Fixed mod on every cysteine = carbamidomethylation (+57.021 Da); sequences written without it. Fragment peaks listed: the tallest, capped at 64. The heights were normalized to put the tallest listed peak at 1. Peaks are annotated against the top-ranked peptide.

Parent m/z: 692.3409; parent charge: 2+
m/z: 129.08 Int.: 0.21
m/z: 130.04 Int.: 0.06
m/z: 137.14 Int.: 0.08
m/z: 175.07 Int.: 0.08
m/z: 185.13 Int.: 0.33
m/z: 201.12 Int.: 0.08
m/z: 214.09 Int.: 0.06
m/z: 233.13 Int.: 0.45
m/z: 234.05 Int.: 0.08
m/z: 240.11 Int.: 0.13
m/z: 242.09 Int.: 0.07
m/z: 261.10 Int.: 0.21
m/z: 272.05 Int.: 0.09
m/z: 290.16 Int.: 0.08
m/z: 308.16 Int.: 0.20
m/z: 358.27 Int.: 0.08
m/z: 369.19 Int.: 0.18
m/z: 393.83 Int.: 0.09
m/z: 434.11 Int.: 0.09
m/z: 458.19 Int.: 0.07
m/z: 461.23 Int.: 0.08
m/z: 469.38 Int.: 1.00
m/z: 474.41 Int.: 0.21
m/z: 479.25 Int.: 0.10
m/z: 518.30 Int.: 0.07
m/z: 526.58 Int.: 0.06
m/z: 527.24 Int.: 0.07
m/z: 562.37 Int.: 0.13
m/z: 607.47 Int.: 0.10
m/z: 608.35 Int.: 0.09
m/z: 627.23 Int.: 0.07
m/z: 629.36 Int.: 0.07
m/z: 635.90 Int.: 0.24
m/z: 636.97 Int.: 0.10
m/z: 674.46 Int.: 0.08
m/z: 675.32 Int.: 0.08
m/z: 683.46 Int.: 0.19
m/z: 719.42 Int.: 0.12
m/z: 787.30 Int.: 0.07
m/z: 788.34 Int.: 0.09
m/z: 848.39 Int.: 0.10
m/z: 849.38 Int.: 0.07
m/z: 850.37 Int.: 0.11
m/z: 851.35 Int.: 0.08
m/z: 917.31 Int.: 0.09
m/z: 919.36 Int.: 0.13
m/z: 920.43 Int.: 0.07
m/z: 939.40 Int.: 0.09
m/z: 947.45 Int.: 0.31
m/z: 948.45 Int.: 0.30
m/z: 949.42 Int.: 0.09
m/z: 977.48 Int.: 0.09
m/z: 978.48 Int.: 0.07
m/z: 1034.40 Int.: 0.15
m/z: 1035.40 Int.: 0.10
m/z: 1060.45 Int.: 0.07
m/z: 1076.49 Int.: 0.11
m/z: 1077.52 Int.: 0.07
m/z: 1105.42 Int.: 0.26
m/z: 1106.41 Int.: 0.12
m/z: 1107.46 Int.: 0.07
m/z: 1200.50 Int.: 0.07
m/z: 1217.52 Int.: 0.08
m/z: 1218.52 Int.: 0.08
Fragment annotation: 185.13 y1 | 233.13 a2 | 261.10 b2 | 369.19 y5 2+ | 461.23 y3-H2O | 469.38 y7 2+ | 479.25 y3 | 518.30 b5 | 526.58 y8 2+ | 562.37 y9 2+ | 629.36 b6-H2O | 635.90 y10 2+ | 683.46 precursor-H2O 2+ | 719.42 y5-H2O | 848.39 y6-H2O | 919.36 y7-H2O | 1034.40 y8-H2O | 1035.40 y8-H2O isotope | 1105.42 y9-H2O | 1106.41 y9-H2O isotope
What it could be:
#1 LFADAEEEQR[+10.0083]R[+10.0083], 0.99
Modifications: a heavy SILAC label on R10 and a heavy SILAC label on R11
Elemental formula: C45[13C]12H90N10[15N]8O21
Mass error: -1.5 ppm
Backbone bonds with an ion: 8 of 10
Organism: Homo sapiens
Observed mass: 1382.667 Da

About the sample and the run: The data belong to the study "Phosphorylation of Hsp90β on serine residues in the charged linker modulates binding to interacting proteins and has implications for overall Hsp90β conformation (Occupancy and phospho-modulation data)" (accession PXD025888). Organism of origin: Homo sapiens. The measurements were made on Orbitrap Fusion. MS2 resolution: low (0.5 m/z tolerance).